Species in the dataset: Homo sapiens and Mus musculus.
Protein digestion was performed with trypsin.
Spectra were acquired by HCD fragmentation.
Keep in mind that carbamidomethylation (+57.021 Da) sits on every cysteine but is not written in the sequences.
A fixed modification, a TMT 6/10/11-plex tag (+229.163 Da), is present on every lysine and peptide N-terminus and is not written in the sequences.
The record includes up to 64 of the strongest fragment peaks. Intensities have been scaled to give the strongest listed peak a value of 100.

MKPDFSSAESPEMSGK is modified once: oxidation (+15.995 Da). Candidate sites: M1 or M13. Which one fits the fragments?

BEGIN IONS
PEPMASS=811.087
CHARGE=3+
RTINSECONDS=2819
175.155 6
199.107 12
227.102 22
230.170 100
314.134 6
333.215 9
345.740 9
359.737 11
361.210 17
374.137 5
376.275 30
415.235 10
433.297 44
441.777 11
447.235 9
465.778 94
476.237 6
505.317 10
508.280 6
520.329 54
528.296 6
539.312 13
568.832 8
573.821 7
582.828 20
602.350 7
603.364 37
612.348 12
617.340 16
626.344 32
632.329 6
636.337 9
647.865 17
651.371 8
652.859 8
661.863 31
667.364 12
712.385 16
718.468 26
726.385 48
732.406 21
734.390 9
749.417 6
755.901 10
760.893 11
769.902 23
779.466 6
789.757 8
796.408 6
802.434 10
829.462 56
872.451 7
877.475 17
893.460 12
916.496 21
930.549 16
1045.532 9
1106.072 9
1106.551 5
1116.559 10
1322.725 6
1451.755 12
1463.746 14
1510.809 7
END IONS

Ion(s) b4^2 at 465.778, b7^2 at 626.344 and b9^2 at 726.385: match for M13, no match for M1. M13 is the site: MKPDFSSAESPEM[Oxidation]SGK.

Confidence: 99%
Marked peaks:
* 376.28 = y1 +K
* 433.30 = y2 +G
* 520.33 = y3 +S
* 667.36 = y4 +M[Oxidation]
* 796.41 = y5 +E
* 893.46 = y6 +P
* 447.24 = y6^2
* 361.21 = b1 +M
* 718.47 = b2 +K
* 359.74 = b2^2
* 930.55 = b4 +PD
* 465.78 = b4^2
* 539.31 = b5^2 +F
* 582.83 = b6^2 +S
* 626.34 = b7^2 +S
* 1322.73 = b8 +A
* 661.86 = b8^2
* 1451.76 = b9 +E
* 726.39 = b9^2
* 769.90 = b10^2 +S
* 603.36 = y4-CH4SO
* 732.41 = y5-CH4SO
* 829.46 = y6-CH4SO
* 415.24 = y6-CH4SO^2
* 916.50 = y7-CH4SO
* 1045.53 = y8-CH4SO
* 573.82 = b6-H2O^2
* 617.34 = b7-H2O^2
* 652.86 = b8-H2O^2
* 760.89 = b10-H2O^2
* 333.22 = a1
* 789.76 = parent-CH4SO^3
* 199.11 = internal-PE-CO
* 227.10 = internal-PE
* 314.13 = internal-ESP
* 374.14 = internal-PEM[Oxidation]
* 230.17 = cleaved tag